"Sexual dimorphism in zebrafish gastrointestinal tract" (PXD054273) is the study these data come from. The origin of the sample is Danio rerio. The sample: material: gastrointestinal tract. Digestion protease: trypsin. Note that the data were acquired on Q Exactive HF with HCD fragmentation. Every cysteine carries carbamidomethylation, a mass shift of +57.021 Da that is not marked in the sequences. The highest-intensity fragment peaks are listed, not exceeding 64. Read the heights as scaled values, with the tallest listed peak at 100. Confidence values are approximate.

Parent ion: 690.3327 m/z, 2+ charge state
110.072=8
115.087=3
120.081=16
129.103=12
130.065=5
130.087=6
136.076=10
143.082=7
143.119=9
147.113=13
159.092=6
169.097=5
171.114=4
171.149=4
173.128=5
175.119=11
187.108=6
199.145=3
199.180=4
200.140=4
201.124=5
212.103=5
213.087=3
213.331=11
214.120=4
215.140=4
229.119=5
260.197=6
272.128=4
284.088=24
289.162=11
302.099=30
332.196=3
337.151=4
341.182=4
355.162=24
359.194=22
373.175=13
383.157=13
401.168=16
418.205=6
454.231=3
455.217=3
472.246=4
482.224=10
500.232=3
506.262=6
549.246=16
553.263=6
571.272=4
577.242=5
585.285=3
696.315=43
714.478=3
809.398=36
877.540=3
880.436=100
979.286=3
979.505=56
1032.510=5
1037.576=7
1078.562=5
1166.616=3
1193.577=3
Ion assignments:
y1: 175.119
y2: 289.162
y3: 418.205
y4: 549.246
y5: 696.315
y6: 809.398
y7: 880.436
y8: 979.505
b3: 302.099
b4: 401.168
b5: 500.232
b6: 571.272
b3-H2O: 284.088
b4-H2O: 383.157
b5-H2O: 482.224
b6-H2O: 553.263
a4: 373.175
int. VA-CO: 143.119
int. VA: 171.114
int. VV-CO: 171.149
int. VV: 199.145
int. ALF: 332.196
imm. F: 120.081
Peptide candidates: {"EGDVVALFMENR": "99%"}
Modifications: none
Theoretical neutral mass: 1378.6551 Da
Precursor mass error: -3.1 ppm
Explained intensity: 63%
Bond coverage: 9 of 11
From protein: Arachidonate--CoA ligase (slc27a4, Q567D7)
Residues: 125-136
Further peaks fit a co-eluting peptide: AAAQCYIDLIIK (2+, m/z 689.87): b2 143.082, y1 147.113, b3 214.120, y2 260.197, y6 714.478, y7 877.540, y8 1037.576